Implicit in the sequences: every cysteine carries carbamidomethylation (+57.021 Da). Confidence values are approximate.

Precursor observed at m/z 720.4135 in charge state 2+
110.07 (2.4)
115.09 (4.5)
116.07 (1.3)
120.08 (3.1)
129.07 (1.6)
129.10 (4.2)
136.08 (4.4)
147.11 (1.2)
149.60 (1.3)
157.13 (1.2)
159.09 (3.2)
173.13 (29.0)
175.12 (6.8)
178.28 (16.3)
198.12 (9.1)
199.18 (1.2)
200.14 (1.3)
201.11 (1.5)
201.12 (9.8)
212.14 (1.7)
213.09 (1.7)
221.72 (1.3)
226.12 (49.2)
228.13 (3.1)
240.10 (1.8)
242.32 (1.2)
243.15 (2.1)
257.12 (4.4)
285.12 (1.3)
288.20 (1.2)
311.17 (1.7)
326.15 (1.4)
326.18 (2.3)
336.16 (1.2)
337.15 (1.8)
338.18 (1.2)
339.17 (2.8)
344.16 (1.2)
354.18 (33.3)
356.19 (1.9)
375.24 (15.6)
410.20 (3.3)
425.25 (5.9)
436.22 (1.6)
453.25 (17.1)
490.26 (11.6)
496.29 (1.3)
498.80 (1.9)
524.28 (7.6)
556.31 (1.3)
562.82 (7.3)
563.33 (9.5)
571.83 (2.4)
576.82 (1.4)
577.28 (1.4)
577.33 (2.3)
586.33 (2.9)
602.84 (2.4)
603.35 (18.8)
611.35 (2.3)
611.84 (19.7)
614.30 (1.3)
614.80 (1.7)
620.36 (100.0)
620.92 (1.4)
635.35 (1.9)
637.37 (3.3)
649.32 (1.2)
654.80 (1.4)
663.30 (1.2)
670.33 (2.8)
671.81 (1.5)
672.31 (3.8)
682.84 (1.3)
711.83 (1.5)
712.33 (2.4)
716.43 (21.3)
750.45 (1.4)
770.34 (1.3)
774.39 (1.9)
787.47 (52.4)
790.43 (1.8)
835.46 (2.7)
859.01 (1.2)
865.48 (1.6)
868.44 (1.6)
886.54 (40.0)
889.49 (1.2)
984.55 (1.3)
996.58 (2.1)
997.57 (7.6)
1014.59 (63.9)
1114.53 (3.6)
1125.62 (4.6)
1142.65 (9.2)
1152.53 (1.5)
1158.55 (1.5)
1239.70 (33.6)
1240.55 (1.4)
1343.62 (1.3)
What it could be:
* TVPQQVALLDSLR (0.99)
Formula: C63H110N18O20
Theoretical neutral mass: 1438.8144 Da
Mass error: -1.3 ppm
Bond coverage: 11 of 12
Organism: Homo sapiens
Ion assignments: 173.13 = a2; 175.12 = y1; 198.12 = int PQ-CO; 200.14 = int QV-CO; 201.12 = b2; 226.12 = int PQ; 228.13 = int QV; 257.12 = int QQ; 288.20 = y2; 354.18 = int PQQ; 356.19 = int QQV; 375.24 = y3; 453.25 = int VPQQ; 490.26 = y4; 498.80 = y9-H2O^2+; 524.28 = int PQQVA; 562.82 = y10-H2O^2+; 563.33 = y10-H2O^2+ isotope; 571.83 = y10^2+; 603.35 = y5; 611.35 = y11-H2O^2+; 611.84 = y11-NH3^2+; 620.36 = y11^2+; 635.35 = b6-H2O; 637.37 = int PQQVAL; 716.43 = y6; 787.47 = y7; 886.54 = y8; 996.58 = y9-H2O; 997.57 = y9-NH3; 1014.59 = y9; 1125.62 = y10-NH3; 1142.65 = y10; 1239.70 = y11

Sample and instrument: Taxonomy: Homo sapiens. Sample details: strain: U2OS; material: cells; genotype: overexpression of TMEM55B-GFP; extract: GFP immunoprecipitation, gel bands. The peptides come from proteins digested with trypsin. Setup: Orbitrap Fusion Lumos, HCD.